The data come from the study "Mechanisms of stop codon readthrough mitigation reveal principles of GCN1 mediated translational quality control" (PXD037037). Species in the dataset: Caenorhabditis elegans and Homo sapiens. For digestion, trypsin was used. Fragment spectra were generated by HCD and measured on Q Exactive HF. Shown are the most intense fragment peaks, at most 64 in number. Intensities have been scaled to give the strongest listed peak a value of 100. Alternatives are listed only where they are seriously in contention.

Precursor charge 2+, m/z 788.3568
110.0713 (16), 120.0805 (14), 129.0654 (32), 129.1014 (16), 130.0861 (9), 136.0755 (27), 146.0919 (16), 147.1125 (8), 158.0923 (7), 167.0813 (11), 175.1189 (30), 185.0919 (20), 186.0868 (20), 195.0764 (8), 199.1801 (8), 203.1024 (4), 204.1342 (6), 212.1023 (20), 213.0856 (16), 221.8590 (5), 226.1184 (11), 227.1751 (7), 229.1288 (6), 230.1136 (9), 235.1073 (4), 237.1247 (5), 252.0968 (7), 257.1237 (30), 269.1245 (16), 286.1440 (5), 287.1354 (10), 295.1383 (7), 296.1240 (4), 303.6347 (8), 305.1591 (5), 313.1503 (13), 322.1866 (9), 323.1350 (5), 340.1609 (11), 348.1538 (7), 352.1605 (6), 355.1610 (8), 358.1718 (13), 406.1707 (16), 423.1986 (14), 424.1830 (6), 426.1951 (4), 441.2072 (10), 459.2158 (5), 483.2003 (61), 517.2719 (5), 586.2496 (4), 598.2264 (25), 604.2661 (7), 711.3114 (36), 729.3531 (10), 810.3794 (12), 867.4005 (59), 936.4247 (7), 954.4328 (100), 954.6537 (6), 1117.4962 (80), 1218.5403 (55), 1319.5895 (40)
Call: unidentified
Precursor neutral mass: 1574.699 Da